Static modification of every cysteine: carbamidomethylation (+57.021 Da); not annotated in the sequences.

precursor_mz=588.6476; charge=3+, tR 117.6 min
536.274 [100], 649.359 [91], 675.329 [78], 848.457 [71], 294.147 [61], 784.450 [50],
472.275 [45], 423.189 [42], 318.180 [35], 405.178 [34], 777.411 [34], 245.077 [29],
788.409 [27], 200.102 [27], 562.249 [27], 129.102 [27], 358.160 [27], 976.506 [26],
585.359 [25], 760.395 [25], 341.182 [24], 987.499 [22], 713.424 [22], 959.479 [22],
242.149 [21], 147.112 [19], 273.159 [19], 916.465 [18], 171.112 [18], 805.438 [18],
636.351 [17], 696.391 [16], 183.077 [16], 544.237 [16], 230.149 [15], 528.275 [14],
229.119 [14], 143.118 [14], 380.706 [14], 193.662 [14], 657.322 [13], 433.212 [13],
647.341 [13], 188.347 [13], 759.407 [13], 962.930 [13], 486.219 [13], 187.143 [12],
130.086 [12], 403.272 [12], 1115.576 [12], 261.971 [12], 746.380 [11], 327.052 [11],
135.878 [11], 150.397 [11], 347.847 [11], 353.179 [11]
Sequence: IGFIDELQAQILEM(+15.99)K (prob. 99%)
PTMs: oxidation on M14 | Elemental formula: C79H130N18O25S | Theoretical neutral mass: 1762.9175 Da | Intensity explained: 77% | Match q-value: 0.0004 | Protein: Serpin B12 (Serpinb12, Q9D7P9) | Precursor neutral mass: 1762.921 Da
Annotation:
147.112 → y1
294.147 → y2
423.189 → y3
536.274 → y4
649.359 → y5
777.411 → y6
848.457 → y7
976.506 → y8
171.112 → b2
318.180 → b3
675.329 → b6
788.409 → b7
916.465 → b8
987.499 → b9
1115.576 → b10
129.102 → y1-H2O
130.086 → y1-NH3
230.149 → y2-CH4SO
405.178 → y3-H2O
472.275 → y4-CH4SO
585.359 → y5-CH4SO
759.407 → y6-H2O
760.395 → y6-NH3
380.706 → y6-NH3^2+
784.450 → y7-CH4SO
959.479 → y8-NH3
528.275 → b5-H2O
657.322 → b6-H2O
143.118 → a2
647.341 → a6
200.102 → int QA
229.119 → int ID
242.149 → int LQ
245.077 → int DE
358.160 → int IDE
486.219 → int DELQ

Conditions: The sample: strain: C57BL/6J; material: feces; treatment: 20% casein protein diet. The digest was prepared with trypsin. Spectra were acquired by HCD fragmentation; the instrument was Q Exactive HF.